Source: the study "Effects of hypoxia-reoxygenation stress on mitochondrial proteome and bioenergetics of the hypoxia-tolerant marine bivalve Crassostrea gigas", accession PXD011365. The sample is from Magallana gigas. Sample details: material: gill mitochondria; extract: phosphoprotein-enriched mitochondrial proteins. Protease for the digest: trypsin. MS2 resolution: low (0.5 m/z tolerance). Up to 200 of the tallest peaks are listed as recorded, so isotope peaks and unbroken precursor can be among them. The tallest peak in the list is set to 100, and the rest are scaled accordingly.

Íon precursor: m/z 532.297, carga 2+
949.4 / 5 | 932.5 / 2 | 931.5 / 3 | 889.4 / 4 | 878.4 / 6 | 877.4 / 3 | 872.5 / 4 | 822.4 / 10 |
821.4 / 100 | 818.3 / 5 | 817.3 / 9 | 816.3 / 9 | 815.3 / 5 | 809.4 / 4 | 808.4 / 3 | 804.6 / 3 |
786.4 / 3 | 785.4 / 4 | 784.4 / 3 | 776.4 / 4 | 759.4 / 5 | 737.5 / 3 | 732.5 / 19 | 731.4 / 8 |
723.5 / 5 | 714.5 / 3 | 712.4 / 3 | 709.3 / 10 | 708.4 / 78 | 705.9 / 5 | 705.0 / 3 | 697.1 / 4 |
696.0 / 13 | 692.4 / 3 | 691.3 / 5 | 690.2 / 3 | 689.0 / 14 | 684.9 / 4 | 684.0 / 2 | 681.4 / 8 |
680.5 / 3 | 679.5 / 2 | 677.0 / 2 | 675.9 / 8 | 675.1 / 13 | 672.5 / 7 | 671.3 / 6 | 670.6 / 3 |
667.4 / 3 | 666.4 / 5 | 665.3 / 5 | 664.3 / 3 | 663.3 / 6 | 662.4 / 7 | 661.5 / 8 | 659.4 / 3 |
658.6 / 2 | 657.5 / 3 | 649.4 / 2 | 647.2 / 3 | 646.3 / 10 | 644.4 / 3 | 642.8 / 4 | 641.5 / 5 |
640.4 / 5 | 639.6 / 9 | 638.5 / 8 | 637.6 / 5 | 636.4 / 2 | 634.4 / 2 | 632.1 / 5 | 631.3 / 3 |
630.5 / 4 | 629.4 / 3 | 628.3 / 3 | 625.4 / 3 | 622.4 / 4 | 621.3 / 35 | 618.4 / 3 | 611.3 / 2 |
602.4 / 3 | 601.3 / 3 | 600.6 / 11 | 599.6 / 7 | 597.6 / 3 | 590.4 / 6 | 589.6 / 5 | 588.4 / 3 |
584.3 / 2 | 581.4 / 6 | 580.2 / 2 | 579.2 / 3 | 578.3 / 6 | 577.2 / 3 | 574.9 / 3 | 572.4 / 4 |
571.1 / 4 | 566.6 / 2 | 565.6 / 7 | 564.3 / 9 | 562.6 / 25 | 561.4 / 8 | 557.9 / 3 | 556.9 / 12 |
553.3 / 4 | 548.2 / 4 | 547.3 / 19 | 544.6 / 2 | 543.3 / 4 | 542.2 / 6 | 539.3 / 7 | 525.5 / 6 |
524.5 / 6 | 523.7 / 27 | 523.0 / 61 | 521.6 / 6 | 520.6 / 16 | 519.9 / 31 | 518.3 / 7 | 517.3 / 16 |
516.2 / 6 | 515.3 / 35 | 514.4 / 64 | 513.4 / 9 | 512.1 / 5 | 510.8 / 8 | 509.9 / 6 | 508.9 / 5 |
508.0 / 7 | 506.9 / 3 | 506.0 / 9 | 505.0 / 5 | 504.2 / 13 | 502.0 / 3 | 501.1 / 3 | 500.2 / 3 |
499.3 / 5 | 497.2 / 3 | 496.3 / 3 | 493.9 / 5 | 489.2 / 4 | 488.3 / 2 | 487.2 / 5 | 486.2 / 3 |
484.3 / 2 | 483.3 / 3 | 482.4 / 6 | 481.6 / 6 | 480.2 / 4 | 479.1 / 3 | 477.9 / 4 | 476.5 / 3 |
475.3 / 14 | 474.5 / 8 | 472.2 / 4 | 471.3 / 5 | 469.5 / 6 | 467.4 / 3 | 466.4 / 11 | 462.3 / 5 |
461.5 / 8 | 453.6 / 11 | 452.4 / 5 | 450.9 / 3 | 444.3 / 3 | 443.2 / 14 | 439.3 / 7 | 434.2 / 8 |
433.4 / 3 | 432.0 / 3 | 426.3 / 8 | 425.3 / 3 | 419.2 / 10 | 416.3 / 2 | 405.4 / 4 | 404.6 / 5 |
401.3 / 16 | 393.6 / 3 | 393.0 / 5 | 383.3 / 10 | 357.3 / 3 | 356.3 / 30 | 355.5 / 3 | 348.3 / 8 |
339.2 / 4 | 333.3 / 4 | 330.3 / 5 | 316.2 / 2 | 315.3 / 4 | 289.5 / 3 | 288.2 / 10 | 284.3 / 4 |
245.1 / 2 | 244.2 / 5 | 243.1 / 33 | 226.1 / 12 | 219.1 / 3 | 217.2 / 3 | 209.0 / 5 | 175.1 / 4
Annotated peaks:
mz,ion
821.4,y7
708.4,y6
523.0,prec-H2O++
621.3,y5
243.1,b2
356.3,b3
401.3,y3
443.2,b4
475.3,y8++
226.1,b2-NH3
709.3,y6 M+1
822.4,y7 M+1
383.3,y3-H2O
288.2,y2
646.3,b6-NH3
564.3,y4
622.4,y5 M+1
175.1,y1
776.4,b7
889.4,b8
357.3,b3 M+1
647.2,b6-NH3 M+1
444.3,b4 M+1
Interpretation: NQLSGYLLR (99%)
Theoretical neutral mass: 1062.5822 Da | Explained intensity: 31% | Observed mass: 1062.579 Da